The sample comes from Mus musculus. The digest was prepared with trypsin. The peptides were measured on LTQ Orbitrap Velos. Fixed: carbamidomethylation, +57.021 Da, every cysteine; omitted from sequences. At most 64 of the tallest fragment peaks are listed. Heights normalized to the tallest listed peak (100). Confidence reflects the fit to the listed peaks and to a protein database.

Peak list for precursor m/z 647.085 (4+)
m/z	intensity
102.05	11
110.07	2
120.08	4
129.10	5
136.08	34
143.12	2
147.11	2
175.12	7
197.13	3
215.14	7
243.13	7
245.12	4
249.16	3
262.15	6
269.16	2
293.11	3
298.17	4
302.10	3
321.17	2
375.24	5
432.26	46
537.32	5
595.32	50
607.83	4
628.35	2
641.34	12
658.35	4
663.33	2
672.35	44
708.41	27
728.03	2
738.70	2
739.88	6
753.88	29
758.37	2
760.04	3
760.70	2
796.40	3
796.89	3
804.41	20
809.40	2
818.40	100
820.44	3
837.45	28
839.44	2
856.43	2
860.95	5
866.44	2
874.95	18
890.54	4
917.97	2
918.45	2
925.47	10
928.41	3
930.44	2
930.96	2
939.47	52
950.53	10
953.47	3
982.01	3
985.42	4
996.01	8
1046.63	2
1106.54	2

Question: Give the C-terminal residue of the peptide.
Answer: Residue: arginine (R).

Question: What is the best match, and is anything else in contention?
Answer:
#1 TRDITGLREATEYEIELYGISR (secure)

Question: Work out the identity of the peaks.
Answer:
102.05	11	imm E
110.07	2	?
120.08	4	?
129.10	5	?
136.08	34	imm Y
143.12	2	?
147.11	2	?
175.12	7	y1
197.13	3	internal IT-H2O
215.14	7	internal IT
243.13	7	internal EI
245.12	4	y2-NH3
249.16	3	?
262.15	6	y2
269.16	2	?
293.11	3	internal EY
298.17	4	y5++
302.10	3	?
321.17	2	?
375.24	5	y3
432.26	46	y4
537.32	5	?
595.32	50	y5
607.83	4	b11++
628.35	2	?
641.34	12	?
658.35	4	?
663.33	2	?
672.35	44	b12++
708.41	27	y6
728.03	2	?
738.70	2	?
739.88	6	?
753.88	29	b13++
758.37	2	?
760.04	3	?
760.70	2	?
796.40	3	?
796.89	3	?
804.41	20	b21+++
809.40	2	b14-H2O++
818.40	100	b14++
820.44	3	?
837.45	28	y7
839.44	2	?
856.43	2	?
860.95	5	?
866.44	2	b15-NH3++
874.95	18	b15++
890.54	4	?
917.97	2	?
918.45	2	?
925.47	10	?
928.41	3	?
930.44	2	?
930.96	2	?
939.47	52	b16++
950.53	10	y8
953.47	3	?
982.01	3	?
985.42	4	?
996.01	8	b17++
1046.63	2	?
1106.54	2	?

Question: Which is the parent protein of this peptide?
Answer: Tenascin (Tnc, Q80YX1), residues 1583 to 1604.